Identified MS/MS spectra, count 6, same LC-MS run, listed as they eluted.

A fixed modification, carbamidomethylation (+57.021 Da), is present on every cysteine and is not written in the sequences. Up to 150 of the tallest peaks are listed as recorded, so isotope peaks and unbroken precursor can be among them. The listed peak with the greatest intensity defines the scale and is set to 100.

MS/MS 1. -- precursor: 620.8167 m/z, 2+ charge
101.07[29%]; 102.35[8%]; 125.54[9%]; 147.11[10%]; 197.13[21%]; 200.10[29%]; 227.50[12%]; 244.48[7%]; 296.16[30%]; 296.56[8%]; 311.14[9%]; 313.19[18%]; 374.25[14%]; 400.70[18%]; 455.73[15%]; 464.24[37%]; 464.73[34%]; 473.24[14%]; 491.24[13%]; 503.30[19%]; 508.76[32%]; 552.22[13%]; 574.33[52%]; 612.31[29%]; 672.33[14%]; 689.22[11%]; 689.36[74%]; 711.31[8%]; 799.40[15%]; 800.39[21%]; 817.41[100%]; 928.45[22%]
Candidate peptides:
* [-17.0265]-QIAQQDAERAK (near certain, 99%)
Order taken from the database: Q1-I2, R9-A10
Peak identities: y7 (817.41); y6 (689.36); y5 (574.33); y8-H2O²⁺ (464.24); y8-NH3²⁺ (464.73); y9²⁺ (508.76); b3 (296.16); int AQ (200.10); immonium Q (101.07); prec-NH3²⁺ (612.31); y8-NH3 (928.45); y7-NH3 (800.39); a2 (197.13); y4 (503.30); int IAQ (313.19); y7-NH3²⁺ (400.70); y7-H2O (799.40); y3 (374.25); y8²⁺ (473.24); y6-NH3 (672.33); y1 (147.11)

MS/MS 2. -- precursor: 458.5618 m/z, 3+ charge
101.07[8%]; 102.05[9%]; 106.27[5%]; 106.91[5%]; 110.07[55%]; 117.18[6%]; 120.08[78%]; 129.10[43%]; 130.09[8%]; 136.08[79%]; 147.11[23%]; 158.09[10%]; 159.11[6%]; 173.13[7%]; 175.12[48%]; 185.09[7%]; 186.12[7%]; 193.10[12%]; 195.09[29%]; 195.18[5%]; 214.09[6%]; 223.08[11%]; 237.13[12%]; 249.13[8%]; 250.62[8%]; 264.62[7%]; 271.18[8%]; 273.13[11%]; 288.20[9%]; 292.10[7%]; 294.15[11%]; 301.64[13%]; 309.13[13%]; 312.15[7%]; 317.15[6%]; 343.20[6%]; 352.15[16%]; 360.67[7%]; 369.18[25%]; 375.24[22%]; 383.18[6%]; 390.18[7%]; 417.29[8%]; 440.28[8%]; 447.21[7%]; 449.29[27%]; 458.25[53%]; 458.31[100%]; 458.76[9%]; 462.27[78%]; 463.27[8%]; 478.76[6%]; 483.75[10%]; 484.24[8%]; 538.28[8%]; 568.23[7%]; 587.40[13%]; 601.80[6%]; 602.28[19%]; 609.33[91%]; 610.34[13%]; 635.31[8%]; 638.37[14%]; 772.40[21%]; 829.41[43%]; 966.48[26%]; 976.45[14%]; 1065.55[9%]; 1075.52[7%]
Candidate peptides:
* NGHVHGYFSSLR (near certain, 99%)
Order taken from the database: N1-H3
Peak identities: y5 (609.33); immonium Y (136.08); immonium F (120.08); y4 (462.27); immonium H (110.07); y1 (175.12); y7 (829.41); int GH (195.09); y8 (966.48); y3 (375.24); y6 (772.40); b6 (602.28); b6²⁺ (301.64); y5+i (610.34); b3 (309.13); int HV (237.13); b5²⁺ (273.13); y1-NH3 (158.09); y8²⁺ (483.75); y9 (1065.55); y2 (288.20); y2-NH3 (271.18); y4+i (463.27); y8²⁺+i (484.24); b3-NH3 (292.10); b4-H2O (390.18); b5-NH3²⁺ (264.62); b7²⁺ (383.18)

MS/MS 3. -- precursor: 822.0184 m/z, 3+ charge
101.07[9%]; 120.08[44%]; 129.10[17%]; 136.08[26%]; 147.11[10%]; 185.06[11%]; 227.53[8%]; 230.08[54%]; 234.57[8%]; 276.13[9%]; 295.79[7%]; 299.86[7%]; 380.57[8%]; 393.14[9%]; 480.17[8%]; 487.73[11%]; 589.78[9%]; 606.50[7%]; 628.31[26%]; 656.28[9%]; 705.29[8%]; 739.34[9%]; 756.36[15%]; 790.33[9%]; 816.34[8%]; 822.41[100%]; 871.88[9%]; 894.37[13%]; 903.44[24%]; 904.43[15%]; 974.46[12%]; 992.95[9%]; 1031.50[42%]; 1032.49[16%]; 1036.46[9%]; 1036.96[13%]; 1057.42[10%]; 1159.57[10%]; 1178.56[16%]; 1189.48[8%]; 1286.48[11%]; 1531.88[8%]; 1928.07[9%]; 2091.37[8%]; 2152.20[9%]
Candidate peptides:
* DNYSNKYGDNDFGAFQHDQTK (near certain, 99%)
Order taken from the database: D1-N2, N5-K6, G8-D9, N10-D11, H17-T20
Peak identities: b2 (230.08); immonium F (120.08); y9 (1031.50); immonium Y (136.08); y5 (628.31); y7 (903.44); y1-H2O (129.10); y10 (1178.56); y6 (756.36); y7+i (904.43); y18²⁺+i (1036.96); y8 (974.46); b11 (1286.48); y8²⁺ (487.73); y1 (147.11); b9 (1057.42); y18²⁺ (1036.46); y6-NH3 (739.34); y10²⁺ (589.78); y17²⁺ (992.95); b3 (393.14); immonium Q (101.07); y15²⁺ (871.88); int FQ (276.13); y14²⁺ (790.33); prec-NH3³⁺ (816.34); b4 (480.17); b6-NH3 (705.29)

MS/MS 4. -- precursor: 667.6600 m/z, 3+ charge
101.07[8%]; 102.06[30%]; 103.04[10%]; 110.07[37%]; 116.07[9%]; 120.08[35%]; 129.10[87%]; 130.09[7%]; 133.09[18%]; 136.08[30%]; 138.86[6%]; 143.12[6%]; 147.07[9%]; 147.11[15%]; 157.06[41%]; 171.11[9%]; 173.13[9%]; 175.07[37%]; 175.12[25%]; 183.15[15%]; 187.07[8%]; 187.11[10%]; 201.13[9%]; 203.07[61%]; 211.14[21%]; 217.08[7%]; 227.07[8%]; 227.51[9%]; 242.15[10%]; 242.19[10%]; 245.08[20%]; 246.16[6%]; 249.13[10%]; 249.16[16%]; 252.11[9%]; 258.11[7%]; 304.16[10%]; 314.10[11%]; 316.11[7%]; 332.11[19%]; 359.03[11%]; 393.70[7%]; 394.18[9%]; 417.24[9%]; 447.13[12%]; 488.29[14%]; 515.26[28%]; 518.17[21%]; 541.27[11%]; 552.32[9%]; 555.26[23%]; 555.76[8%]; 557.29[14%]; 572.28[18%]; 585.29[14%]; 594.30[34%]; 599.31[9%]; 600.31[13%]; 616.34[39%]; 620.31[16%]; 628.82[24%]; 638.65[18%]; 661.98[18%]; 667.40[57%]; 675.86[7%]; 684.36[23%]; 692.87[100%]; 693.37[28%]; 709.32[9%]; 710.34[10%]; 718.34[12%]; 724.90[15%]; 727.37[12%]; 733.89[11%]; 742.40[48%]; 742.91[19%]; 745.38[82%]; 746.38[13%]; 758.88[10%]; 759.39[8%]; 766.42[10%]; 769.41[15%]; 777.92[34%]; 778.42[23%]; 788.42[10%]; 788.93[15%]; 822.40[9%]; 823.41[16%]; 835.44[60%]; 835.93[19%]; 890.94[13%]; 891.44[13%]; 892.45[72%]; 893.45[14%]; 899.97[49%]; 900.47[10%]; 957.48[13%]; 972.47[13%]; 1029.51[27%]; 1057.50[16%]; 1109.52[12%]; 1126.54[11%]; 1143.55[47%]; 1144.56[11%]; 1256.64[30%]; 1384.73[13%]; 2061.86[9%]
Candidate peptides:
* SDEDAVKLNHFEQAIER (near certain, 99%)
Order taken from the database: none
Peak identities: y11²⁺ (692.87); y6 (745.38); y7 (892.45); b2 (203.07); y14²⁺ (835.44); y15²⁺ (899.97); y12²⁺ (742.40); y9 (1143.55); y5 (616.34); immonium H (110.07); a2 (175.07); immonium F (120.08); y13²⁺ (777.92); y10 (1256.64); immonium E (102.06); y8²⁺ (515.26); y11²⁺+i (693.37); y8 (1029.51); y1 (175.12); y10²⁺ (628.82); y11-NH3²⁺ (684.36); y13²⁺+i (778.42); b10²⁺ (555.26); b5 (518.17); int DE (245.08); b3 (332.11); y12²⁺+i (742.91); y14²⁺+i (835.93); y9²⁺ (572.28); y16³⁺ (638.65); prec-NH3³⁺ (661.98); y10-NH3²⁺ (620.31); y13-NH3²⁺ (769.41); y7+i (893.45); y4 (488.29); y14³⁺ (557.29); y15³⁺ (600.31); y15-H2O²⁺ (890.94); b9 (972.47); y16²⁺ (957.48); y11 (1384.73); y15-H2O²⁺+i (891.44); y6+i (746.38); b10 (1109.52); b4 (447.13); y6-H2O (727.37); y9+i (1144.56); b3-H2O (314.10); y12-NH3²⁺ (733.89); y9-NH3 (1126.54); y15²⁺+i (900.47); y2 (304.16); int KL (242.19); y5-NH3 (599.31); int AV (171.11); y3 (417.24); int NH (252.11); int DA (187.07); int DE-H2O (227.07); immonium Q (101.07); int DE-CO (217.08); int EDA (316.11); int AV-CO (143.12)

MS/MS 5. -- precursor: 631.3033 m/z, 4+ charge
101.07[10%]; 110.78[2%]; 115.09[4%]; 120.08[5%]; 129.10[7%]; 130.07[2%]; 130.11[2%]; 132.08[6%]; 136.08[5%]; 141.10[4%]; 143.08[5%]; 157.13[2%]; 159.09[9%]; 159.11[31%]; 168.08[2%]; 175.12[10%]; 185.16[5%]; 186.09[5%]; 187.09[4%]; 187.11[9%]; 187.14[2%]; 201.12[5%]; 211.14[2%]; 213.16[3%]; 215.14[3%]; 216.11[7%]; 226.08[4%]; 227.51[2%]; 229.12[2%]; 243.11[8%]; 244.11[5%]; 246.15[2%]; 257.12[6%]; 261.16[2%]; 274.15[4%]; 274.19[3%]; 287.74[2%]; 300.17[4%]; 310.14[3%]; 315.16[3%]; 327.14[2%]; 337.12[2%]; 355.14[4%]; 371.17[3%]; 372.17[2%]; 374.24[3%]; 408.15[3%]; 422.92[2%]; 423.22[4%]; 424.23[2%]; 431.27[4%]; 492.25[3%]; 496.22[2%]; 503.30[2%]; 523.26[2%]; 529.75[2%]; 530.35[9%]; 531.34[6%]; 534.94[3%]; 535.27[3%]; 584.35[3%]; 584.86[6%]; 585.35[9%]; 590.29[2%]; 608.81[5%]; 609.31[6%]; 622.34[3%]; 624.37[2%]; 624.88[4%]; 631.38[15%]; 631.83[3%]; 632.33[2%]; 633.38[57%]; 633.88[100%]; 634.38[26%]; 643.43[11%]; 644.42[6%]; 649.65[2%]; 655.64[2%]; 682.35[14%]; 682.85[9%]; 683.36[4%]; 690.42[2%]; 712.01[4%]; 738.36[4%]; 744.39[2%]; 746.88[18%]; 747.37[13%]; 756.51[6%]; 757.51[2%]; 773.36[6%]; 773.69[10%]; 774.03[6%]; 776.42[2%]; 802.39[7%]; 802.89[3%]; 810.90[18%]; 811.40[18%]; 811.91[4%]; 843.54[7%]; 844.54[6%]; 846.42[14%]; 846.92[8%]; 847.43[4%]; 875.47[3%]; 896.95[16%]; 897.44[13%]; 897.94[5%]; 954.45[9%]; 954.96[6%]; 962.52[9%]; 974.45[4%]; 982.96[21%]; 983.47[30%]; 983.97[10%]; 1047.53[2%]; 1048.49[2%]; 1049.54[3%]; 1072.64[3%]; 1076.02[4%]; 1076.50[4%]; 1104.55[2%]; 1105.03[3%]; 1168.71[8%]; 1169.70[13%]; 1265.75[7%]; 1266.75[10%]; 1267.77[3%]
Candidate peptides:
* SVQGWGDTAQEFGREELEEAKR (near certain, 99%)
Order taken from the database: S1-V2, G13-E18, E19-K21
Peak identities: a2 (159.11); y17²⁺+i (983.47); y17²⁺ (982.96); y12²⁺ (746.88); y13²⁺ (810.90); y13²⁺+i (811.40); y15²⁺ (896.95); y14²⁺ (846.42); y11²⁺ (682.35); y12²⁺+i (747.37); y15²⁺+i (897.44); immonium Q (101.07); y1 (175.12); y17²⁺+2i (983.97); b2 (187.11); immonium W (159.09); y11²⁺+i (682.85); y16²⁺ (954.45); y14²⁺+i (846.92); y13-NH3²⁺ (802.39); y10²⁺+i (609.31); y16²⁺+i (954.96); y10²⁺ (608.81); y15²⁺+2i (897.94); immonium F (120.08); y14²⁺+2i (847.43); y17-NH3²⁺ (974.45); y12-NH3²⁺ (738.36); y13²⁺+2i (811.91); y18²⁺ (1076.02); y13-NH3²⁺+i (802.89); b3 (315.16); y4 (503.30); y17³⁺ (655.64)

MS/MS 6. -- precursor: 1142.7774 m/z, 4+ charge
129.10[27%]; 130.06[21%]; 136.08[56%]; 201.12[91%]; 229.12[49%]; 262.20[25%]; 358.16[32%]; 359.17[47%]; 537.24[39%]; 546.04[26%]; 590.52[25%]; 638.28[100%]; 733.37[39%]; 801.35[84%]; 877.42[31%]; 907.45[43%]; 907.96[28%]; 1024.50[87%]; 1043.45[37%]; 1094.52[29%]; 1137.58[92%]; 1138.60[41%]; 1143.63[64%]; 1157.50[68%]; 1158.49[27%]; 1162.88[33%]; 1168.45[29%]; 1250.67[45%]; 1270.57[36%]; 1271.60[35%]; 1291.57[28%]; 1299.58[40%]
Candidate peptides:
* DIEYDKLFILNTYNAGTPFNFSTSGVM[+15.9949]NELNNQYTNM[+15.9949]EK (very likely, 90%)
Order taken from the database: D1-I2, Y4-L7, N11-T12, Y13-A15, G16-E29, N32-Q33, N36-K39
Peak identities: y5 (638.28); b9 (1137.58); a2 (201.12); b8 (1024.50); y6 (801.35); y9 (1157.50); immonium Y (136.08); b2 (229.12); b10 (1250.67); b15²⁺ (907.45); y4 (537.24); b12²⁺ (733.37); y8 (1043.45); y10 (1270.57); b3 (358.16); b7 (877.42); b15²⁺+i (907.96); y1-H2O (129.10)

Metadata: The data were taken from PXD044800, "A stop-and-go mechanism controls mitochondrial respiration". The sample is from Saccharomyces cerevisiae. Conditions of this sample: material: mitochondria. Protease used: trypsin. Measurements were performed with Orbitrap Exploris 480 as the instrument.